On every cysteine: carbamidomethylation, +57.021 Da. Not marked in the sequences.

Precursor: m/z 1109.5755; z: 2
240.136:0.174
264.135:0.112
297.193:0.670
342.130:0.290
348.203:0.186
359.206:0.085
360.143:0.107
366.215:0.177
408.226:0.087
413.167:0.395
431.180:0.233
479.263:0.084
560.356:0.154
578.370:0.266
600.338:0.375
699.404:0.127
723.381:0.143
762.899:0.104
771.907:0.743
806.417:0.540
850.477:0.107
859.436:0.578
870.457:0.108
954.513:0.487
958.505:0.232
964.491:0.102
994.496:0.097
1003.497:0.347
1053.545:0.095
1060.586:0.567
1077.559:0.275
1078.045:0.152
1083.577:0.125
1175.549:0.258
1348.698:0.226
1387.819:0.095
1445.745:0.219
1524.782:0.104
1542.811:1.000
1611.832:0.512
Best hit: VIPAKS[+79.9663]PPPPTHSTQLGAPSR
Confidence: 90%
Chemical formula: C95H157N28O31P; Monoisotopic mass: 2217.1307 Da; Precursor error: +2.6 ppm; Intensity explained: 62%; Bond coverage: 7 of 20; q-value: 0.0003; Measured neutral mass: 2217.136 Da
Identified fragments:
240.136:0.174 = ?
264.135:0.112 = ?
297.193:0.670 = internal PAK
342.130:0.290 = ?
348.203:0.186 = ?
359.206:0.085 = y3
360.143:0.107 = ?
366.215:0.177 = ?
408.226:0.087 = ?
413.167:0.395 = ?
431.180:0.233 = ?
479.263:0.084 = ?
560.356:0.154 = ?
578.370:0.266 = b6-H3PO4
600.338:0.375 = y6
699.404:0.127 = ?
723.381:0.143 = y14^2+
762.899:0.104 = y15-H2O^2+
771.907:0.743 = y15^2+
806.417:0.540 = y16-H3PO4^2+
850.477:0.107 = ?
859.436:0.578 = ?
870.457:0.108 = b8
954.513:0.487 = y19-H3PO4^2+
958.505:0.232 = ?
964.491:0.102 = ?
994.496:0.097 = y19-H2O^2+
1003.497:0.347 = y19^2+
1053.545:0.095 = y10
1060.586:0.567 = p-H3PO4^2+
1077.559:0.275 = ?
1078.045:0.152 = ?
1083.577:0.125 = ?
1175.549:0.258 = ?
1348.698:0.226 = y13
1387.819:0.095 = ?
1445.745:0.219 = y14
1524.782:0.104 = y15-H2O
1542.811:1.000 = y15
1611.832:0.512 = y16-H3PO4

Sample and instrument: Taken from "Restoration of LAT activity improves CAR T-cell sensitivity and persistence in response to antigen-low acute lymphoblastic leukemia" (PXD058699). Sample source (organism): Homo sapiens. Sample conditions: strain: Jurkat (CD22BBz CAR clone) co-incubated with NALM6; material: cells; time: 15 min co-incubation; extract: phosphopeptides (TiO2 and Fe-NTA enrichment); fraction: high pH fraction 11. Peptides were generated by digestion with trypsin. Instrument used: Q Exactive HF-X. Fragmentation used: HCD.